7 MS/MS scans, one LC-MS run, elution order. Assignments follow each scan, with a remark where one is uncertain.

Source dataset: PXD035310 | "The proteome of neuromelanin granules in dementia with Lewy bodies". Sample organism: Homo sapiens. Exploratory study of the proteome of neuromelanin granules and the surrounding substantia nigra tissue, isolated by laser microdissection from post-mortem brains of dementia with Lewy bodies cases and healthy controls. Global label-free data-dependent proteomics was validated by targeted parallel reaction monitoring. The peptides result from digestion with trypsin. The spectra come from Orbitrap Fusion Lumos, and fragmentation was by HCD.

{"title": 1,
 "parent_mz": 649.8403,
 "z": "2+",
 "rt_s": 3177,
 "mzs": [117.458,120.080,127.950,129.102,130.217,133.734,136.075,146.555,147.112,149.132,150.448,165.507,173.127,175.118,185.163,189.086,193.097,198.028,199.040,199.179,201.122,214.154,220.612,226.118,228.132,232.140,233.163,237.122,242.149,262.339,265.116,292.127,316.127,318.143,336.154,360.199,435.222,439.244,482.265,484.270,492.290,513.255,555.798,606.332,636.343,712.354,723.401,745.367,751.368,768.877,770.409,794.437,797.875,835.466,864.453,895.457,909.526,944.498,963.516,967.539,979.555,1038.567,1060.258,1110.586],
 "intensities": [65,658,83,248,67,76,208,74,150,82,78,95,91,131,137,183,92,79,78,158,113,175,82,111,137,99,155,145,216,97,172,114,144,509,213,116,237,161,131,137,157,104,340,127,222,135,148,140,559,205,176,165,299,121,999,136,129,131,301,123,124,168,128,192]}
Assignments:
864.453  y6+
120.080  immonium F
751.368  y5+
318.143  b3-H2O+
555.798  y8++
963.516  y7+
435.222  b4+
636.343  y4+
336.154  b3+
1110.586  y8+
189.086  b2+
175.118  y1+
482.265  y7++
Best match: STFVLDEFK(cam)R
ID confidence: 0.40
Lower-ranked matches: STFVLDE(cam)FKR - 0.35

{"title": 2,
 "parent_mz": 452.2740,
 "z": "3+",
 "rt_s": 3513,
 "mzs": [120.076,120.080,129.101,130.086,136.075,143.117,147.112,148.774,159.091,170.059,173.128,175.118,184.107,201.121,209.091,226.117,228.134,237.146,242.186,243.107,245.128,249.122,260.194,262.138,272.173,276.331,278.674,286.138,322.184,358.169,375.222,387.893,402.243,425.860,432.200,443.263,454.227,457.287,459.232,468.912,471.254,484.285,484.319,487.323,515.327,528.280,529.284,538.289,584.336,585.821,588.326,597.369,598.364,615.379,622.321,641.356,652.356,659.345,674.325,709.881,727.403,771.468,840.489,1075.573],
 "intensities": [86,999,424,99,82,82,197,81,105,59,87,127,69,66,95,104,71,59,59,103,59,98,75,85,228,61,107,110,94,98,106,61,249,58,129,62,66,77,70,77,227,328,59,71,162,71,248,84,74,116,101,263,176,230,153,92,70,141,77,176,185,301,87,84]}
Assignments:
129.101  y1-H2O+
771.468  y7+
615.379  y5+
471.254  b4+
147.112  y1+
226.117  b2-NH3+
130.086  y1-NH3+
358.169  b3+
641.356  b6+
260.194  y2+
584.336  b5+
487.323  y4+
454.227  b4-NH3+
242.186  y2-H2O+
Best match: (cam)-GKDLIGVQNLLK
ID confidence: 0.70
Lower-ranked matches: GK(cam)DLIGVQNLLK - 0.05

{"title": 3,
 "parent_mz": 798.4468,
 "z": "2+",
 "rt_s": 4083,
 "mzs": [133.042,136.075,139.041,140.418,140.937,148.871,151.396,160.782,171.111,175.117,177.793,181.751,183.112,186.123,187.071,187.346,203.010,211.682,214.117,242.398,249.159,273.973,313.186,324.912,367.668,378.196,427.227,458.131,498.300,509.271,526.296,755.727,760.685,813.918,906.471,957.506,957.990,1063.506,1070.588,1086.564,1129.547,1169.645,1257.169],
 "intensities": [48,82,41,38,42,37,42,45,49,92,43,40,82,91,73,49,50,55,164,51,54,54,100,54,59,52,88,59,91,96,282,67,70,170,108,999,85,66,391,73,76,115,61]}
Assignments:
957.506  y10+
1070.588  y11+
526.296  b5+
214.117  b2+
313.186  b3+
509.271  b5-NH3+
175.117  y1+
186.123  a2+
498.300  a5+
427.227  b4+
Best match: (cam)-GVVNVLPGSGSLVGQR
ID confidence: 0.35
Lower-ranked matches: n/a

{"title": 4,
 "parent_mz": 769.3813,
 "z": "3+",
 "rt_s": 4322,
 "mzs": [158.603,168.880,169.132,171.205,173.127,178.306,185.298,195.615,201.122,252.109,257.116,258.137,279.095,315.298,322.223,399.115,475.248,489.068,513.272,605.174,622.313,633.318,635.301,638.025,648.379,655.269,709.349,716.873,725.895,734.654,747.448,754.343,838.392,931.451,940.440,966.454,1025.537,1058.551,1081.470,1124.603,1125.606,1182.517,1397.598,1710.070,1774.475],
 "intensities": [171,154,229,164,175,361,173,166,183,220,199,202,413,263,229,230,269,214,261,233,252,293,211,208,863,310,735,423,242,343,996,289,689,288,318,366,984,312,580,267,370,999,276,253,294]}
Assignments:
1182.517  y10+
747.448  b8+
1025.537  b10+
648.379  b7+
709.349  y6+
838.392  y7+
1081.470  y9+
279.095  int. YD
1125.606  b11+ 13C
966.454  y8+
475.248  y4+
1124.603  b11+
513.272  b10++
622.313  y5+
201.122  int. VT
173.127  int. VT-CO
Best match: GAHGIIVVYDVTDQESFN(deam)NVK
ID confidence: 0.50
Lower-ranked matches: GAHGIIVVYDVTDQESFNN(deam)VK - 0.45

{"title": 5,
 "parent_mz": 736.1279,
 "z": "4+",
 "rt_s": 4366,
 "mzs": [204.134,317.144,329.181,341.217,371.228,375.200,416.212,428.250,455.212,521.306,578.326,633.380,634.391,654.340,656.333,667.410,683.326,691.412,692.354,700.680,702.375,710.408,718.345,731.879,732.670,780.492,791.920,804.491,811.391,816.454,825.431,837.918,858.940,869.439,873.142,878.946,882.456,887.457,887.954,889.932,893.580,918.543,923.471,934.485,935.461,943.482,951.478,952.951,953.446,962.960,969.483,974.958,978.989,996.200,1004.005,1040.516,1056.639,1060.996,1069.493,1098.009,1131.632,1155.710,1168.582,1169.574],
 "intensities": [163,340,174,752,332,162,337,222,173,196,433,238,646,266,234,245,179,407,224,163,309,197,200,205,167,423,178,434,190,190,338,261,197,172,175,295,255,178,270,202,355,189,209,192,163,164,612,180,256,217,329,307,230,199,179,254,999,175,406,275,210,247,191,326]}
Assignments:
341.217  int. LIN
634.391  y5+
951.478  y17++
804.491  y7+
1069.493  b20++
825.431  b7+
416.212  int. QVTS
371.228  b3+
969.483  b9+
878.946  y16-NH3++
1098.009  b21++
887.954  y16++ 13C
837.918  y15++
953.446  b18-NH3++
882.456  b8+
1040.516  b10+
731.879  parent-NH3++++
710.408  b6+
521.306  y4+
1168.582  b11+
918.543  y8+
952.951  b18-H2O++
887.457  y16++
1060.996  b20-NH3++
329.181  int. QVT
455.212  int. PELD
204.134  y3++
375.200  int. INF
Best match: KIEPELDGSAQVTSH(cam)DASTNGLINFIK
ID confidence: 0.40
Lower-ranked matches: KIEPELDGSAQVTSHD(cam)ASTNGLINFIK - 0.15

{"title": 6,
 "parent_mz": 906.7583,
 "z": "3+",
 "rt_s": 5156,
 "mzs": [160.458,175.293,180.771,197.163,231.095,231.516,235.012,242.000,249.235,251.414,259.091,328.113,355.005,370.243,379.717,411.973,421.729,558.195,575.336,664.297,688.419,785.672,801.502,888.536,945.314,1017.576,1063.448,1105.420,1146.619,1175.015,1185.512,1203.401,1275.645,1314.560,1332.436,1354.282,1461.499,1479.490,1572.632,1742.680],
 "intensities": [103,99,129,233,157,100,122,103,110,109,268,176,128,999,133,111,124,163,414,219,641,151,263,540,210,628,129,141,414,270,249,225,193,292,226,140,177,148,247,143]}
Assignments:
370.243  b3+
688.419  y6+
1017.576  y9+
888.536  y8+
575.336  y5+
1146.619  y10+
1314.560  b12+
1175.015  y21++
259.091  int. EE
801.502  y7+
1185.512  b11+
1572.632  b14+
558.195  int. PAGC(cam)GD
231.095  int. EE-CO
1063.448  b19-H2O++
Best match: (cam)-KAIPAGC(cam)GDEEEEEEESILDTVLK
ID confidence: 0.30
Lower-ranked matches: K(cam)AIPAGC(cam)GDEEEEEEESILDTVLK - 0.05

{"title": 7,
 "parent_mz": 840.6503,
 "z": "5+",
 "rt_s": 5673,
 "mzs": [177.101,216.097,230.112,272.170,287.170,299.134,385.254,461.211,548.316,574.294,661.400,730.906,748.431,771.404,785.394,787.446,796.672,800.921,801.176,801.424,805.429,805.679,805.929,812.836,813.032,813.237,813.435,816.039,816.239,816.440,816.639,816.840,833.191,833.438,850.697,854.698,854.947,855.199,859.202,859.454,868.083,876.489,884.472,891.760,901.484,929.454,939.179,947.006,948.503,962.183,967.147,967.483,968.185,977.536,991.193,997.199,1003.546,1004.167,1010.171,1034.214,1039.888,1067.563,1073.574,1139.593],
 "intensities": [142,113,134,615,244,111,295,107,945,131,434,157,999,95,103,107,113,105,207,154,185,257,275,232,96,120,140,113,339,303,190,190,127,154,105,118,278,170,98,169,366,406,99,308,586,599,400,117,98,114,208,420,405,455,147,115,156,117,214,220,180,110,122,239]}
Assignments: -
Best match: no confident match